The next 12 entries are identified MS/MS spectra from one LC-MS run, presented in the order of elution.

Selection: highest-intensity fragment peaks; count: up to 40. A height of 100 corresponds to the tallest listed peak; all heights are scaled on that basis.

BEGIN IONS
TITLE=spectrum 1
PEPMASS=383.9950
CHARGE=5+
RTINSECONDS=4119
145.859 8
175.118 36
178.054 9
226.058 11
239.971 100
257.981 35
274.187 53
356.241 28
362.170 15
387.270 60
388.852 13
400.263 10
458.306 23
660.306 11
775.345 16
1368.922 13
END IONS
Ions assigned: y3 (387.270), y2 (274.187), y1 (175.118), y4 (458.306), b6 (660.306)
First choice: FGRSPDDHKDTMAALVR
Match confidence: high, 90%
Other candidates: none in contention

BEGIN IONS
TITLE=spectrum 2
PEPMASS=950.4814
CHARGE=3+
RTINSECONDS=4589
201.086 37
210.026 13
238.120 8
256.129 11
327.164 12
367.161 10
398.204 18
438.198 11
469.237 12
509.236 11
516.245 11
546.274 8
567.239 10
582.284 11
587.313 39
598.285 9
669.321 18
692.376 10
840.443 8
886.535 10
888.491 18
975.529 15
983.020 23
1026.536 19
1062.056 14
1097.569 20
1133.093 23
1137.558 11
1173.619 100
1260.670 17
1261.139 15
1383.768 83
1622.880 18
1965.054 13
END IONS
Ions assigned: y12 (1173.619), y14 (1383.768), y12²⁺ (587.313), b2 (201.086), y21²⁺ (983.020), y25²⁺ (1133.093), y24²⁺ (1097.569), y22²⁺ (1026.536), y17 (1622.880), internal PSAAA (398.204), y9 (888.491), y28²⁺ (1260.670), y10 (975.529), y23²⁺ (1062.056), y21 (1965.054), internal PSAA (327.164), internal PSAAAA (469.237), internal PSA (256.129), y14²⁺ (692.376), b6-H2O (567.239), y18²⁺ (840.443), internal PSA-H2O (238.120)
First choice: AEEPSAAAASPSTGPAAPIPTSPSTSGGRVK
Match confidence: high, 90%
Other candidates: none in contention

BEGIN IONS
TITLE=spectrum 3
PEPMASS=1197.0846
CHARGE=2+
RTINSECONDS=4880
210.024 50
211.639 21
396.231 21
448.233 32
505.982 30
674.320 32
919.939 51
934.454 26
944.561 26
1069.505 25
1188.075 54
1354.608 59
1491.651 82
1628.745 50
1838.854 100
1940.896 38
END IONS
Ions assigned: y15 (1838.854), y12 (1491.651), y11 (1354.608), prec-H2O²⁺ (1188.075), y15²⁺ (919.939), y13 (1628.745), y5 (674.320), y3 (448.233), y18²⁺ (1069.505)
First choice: GPTVVTPLHHTNSSQYPESWR
Match confidence: high, 90%
Other candidates: none in contention

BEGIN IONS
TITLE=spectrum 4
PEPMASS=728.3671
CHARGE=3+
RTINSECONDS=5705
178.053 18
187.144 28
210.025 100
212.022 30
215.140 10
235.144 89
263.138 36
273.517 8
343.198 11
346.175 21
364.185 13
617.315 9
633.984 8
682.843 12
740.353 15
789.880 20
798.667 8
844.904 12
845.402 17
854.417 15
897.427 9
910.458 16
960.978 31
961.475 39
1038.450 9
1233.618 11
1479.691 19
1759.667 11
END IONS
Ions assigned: a2 (235.144), y16²⁺ M+1 (961.475), b2 (263.138), y16²⁺ (960.978), internal TL-CO (187.144), b3-H2O (346.175), y13²⁺ (789.880), y12 (1479.691), y14-NH3²⁺ (845.402), y15²⁺ (910.458), y12²⁺ (740.353), b3 (364.185), y14-H2O²⁺ (844.904), y11²⁺ (682.843), y10 (1233.618), internal TLQ (343.198), internal TL (215.140), y10²⁺ (617.315)
First choice: YVTLQVDMGEEQMRKVEK
Match confidence: high, 90%
Other candidates: none in contention

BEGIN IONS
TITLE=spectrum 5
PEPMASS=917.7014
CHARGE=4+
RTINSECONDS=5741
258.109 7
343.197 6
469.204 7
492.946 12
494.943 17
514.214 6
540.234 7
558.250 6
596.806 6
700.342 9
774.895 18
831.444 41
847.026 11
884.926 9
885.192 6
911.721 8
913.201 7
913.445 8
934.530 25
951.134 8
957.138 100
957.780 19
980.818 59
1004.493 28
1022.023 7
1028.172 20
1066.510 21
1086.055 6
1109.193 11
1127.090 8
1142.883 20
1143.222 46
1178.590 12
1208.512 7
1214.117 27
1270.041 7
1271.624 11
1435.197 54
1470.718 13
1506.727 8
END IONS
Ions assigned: y26³⁺ (957.138), y27³⁺ (980.818), y26²⁺ (1435.197), y33³⁺ M+1 (1143.222), y14²⁺ (831.444), y28³⁺ (1004.493), y22²⁺ (1214.117), y30³⁺ (1066.510), y29³⁺ (1028.172), y33³⁺ (1142.883), y13²⁺ (774.895), y27²⁺ (1470.718), y21²⁺ (1178.590), y32³⁺ (1109.193), y23²⁺ (1271.624), y5 (700.342), prec-NH3⁴⁺ (913.445), internal ADA (258.109), prec-H2O⁴⁺ (913.201), y18²⁺ (1086.055), internal PTEDA (514.214), b3 (343.197)
First choice: LQTGADAAAPTEDAGGAKEHDIPPRVLGNDYFQSR
Match confidence: high, 90%
Other candidates: none in contention

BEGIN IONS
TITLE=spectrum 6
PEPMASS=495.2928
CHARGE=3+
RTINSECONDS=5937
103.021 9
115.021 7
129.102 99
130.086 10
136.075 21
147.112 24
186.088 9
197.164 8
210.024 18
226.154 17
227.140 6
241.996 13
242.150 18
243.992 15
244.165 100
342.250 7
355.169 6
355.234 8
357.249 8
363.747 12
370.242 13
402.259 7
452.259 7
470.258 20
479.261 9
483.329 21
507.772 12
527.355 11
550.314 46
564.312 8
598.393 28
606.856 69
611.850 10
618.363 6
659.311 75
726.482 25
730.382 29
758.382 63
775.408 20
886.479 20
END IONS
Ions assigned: y2 (244.165), y1-H2O (129.102), b5 (659.311), b6 (758.382), y6 (598.393), y7 (726.482), y1 (147.112), immonium Y (136.075), b8-H2O²⁺ (470.258), b7 (886.479), internal AGL (242.150), y2-H2O (226.154), internal KAGL (370.242), y7²⁺ (363.747), b9²⁺ (507.772), y5 (527.355), b11-H2O²⁺ (611.850), y1-NH3 (130.086), b8²⁺ (479.261), b10²⁺ (564.312), y7-NH3²⁺ (355.234), y3 (357.249), y2-NH3 (227.140)
First choice: [Gln->pyro-Glu]-QRLDYVKAGLLPK
Match confidence: very high, 99%
Other candidates: none in contention

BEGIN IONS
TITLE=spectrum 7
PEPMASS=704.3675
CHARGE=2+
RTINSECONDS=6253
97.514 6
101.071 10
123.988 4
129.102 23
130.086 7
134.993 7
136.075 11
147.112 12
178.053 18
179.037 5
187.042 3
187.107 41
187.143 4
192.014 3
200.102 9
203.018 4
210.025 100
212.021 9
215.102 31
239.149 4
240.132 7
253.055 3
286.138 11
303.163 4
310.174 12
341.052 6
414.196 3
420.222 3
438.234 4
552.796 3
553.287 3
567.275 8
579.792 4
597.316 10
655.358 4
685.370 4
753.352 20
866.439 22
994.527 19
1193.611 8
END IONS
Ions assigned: a2 (187.107), b2 (215.102), y1-H2O (129.102), y6 (866.439), y5 (753.352), y7 (994.527), y1 (147.112), y2 (310.174), immonium Y (136.075), b3 (286.138), immonium Q (101.071), y9²⁺ (597.316), internal AQ (200.102), y4 (567.275), y1-NH3 (130.086), y3 (438.234), y8-H2O²⁺ (552.796), y8-NH3²⁺ (553.287), y3-H2O (420.222), b4 (414.196)
First choice: DVAQKLWEQYK
Match confidence: very high, 99%
Other candidates: none in contention

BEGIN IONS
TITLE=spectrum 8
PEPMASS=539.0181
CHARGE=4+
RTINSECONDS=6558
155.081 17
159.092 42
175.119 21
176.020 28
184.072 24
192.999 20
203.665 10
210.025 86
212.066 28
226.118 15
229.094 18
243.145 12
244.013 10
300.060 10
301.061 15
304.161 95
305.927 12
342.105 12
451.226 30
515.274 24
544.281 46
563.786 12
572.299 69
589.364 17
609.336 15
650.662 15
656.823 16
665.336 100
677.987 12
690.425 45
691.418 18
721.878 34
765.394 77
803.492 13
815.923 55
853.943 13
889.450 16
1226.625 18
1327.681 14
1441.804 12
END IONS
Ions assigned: y10²⁺ (665.336), y2 (304.161), y12²⁺ (765.394), y9²⁺ (572.299), y13²⁺ (815.923), y13³⁺ (544.281), immonium W (159.092), y11²⁺ (721.878), y7²⁺ (451.226), b2-NH3 (212.066), y8²⁺ (515.274), y1 (175.119), b2 (229.094), y14²⁺ (889.450), y10-NH3²⁺ (656.823), y5³⁺ (226.118), y9-NH3²⁺ (563.786), internal NK (243.145)
First choice: NNFFTSLWNKPQTRDER
Match confidence: very high, 99%
Other candidates: none in contention

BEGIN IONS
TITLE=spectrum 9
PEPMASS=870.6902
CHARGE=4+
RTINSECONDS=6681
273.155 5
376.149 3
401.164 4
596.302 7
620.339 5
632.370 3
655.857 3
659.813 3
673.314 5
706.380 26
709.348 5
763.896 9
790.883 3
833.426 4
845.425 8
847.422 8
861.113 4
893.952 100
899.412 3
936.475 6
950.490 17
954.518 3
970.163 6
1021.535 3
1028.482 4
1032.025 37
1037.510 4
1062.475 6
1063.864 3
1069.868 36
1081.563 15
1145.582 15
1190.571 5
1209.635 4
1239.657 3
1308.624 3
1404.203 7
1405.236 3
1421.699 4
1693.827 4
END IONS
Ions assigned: y15²⁺ (893.952), y17²⁺ (1032.025), y27³⁺ (1069.868), y12²⁺ (706.380), y16²⁺ (950.490), y19²⁺ (1145.582), y18²⁺ (1081.563), y13²⁺ (763.896), b15²⁺ (847.422), y14²⁺ (845.425), y15³⁺ (596.302), y23²⁺ (1404.203), b10 (1062.475), y23³⁺ (936.475), y24³⁺ (970.163), b3 (273.155), b13²⁺ (709.348), b7 (673.314), y10²⁺ (620.339), b11 (1190.571), y26³⁺ (1037.510), y20²⁺ (1209.635), y21³⁺ (861.113), b15 (1693.827), internal PSDT (401.164), internal PYD (376.149), b9 (899.412), b12²⁺ (659.813), b14²⁺ (790.883), y10 (1239.657), y11²⁺ (655.857)
First choice: SGKPSDTPEYKQVYLPYDTAPTPLELERER
Match confidence: very high, 99%
Other candidates: none in contention

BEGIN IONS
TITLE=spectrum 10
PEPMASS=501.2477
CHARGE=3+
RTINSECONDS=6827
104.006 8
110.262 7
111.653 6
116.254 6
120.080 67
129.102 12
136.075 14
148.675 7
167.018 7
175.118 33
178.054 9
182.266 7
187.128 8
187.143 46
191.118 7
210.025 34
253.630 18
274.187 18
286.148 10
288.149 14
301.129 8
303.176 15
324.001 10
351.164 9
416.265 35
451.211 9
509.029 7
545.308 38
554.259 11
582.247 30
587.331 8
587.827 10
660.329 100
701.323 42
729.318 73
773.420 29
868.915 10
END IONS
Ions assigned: y5 (660.329), b5 (729.318), immonium F (120.080), a5 (701.323), y4 (545.308), y3 (416.265), y1 (175.118), b4 (582.247), y6 (773.420), y2 (303.176), b2 (288.149), immonium Y (136.075), a4 (554.259), y2-NH3 (286.148), b3 (451.211)
First choice: MRYMFIDELQR
Match confidence: very high, 99%
Other candidates: none in contention

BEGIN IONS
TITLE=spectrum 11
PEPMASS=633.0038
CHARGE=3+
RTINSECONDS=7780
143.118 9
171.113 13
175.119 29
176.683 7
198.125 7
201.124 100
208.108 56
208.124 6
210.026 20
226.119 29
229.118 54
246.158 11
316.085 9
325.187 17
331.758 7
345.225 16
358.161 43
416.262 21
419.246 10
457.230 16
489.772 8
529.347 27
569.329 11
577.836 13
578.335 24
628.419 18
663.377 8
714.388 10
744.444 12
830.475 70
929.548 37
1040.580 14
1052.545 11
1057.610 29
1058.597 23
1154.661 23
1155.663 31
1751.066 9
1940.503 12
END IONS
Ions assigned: a2 (201.124), y8 (830.475), b2 (229.118), b3 (358.161), y9 (929.548), y11 M+1 (1155.663), y10 (1057.610), internal QP (226.119), y1 (175.119), y5 (529.347), y11 (1154.661), y4 (416.262), y6 (628.419), internal PQV (325.187), y3 (345.225), b4 (457.230), y10-NH3 (1040.580), internal VA (171.113), y11²⁺ (577.836), y2 (246.158), internal VA-CO (143.118), internal QP-CO (198.125)
First choice: DLEVASQPQVSDVLAVAR
Match confidence: very high, 99%
Other candidates: none in contention

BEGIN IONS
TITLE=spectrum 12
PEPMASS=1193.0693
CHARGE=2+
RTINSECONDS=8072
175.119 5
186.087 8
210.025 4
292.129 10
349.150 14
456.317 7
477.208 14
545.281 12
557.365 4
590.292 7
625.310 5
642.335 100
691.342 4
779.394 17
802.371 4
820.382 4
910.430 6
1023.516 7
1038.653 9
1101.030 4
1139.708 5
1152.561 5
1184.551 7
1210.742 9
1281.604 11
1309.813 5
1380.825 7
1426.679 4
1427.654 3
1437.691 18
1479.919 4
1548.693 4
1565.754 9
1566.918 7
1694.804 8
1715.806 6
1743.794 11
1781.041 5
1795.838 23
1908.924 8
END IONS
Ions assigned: y5 (642.335), y15 (1795.838), y12 (1437.691), y6 (779.394), b3 (349.150), b4 (477.208), y4 (545.281), b15 (1743.794), y10 (1281.604), y13 (1565.754), y14 (1694.804), y16 (1908.924), b2 (186.087), prec-NH3²⁺ (1184.551), y8 (1023.516), b5 (590.292), y7 (910.430), a15 (1715.806), y9 (1152.561), y5-NH3 (625.310), y1 (175.119), b7-H2O (802.371), b6 (691.342), b7 (820.382)
First choice: NAYQITEQGVEELMHPPSWR
Match confidence: very high, 99%
Other candidates: none in contention
Likely interfering peptide: QYNTVDVSVAVATPTGLITPIVK/2 at m/z 1193.66, with b2 (292.129), y4 (456.317), y5 (557.365), y10 (1038.653), y11 (1139.708), y12 (1210.742), y13 (1309.813), y15 (1479.919), y18 (1781.041)

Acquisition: Species listed for the study: Leishmania tarentolae and Trypanosoma cruzi cruzi. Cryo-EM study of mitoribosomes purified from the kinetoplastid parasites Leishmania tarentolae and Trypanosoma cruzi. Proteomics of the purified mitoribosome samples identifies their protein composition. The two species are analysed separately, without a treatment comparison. Cleavage enzyme: trypsin. The experiment used Q Exactive as its mass spectrometer.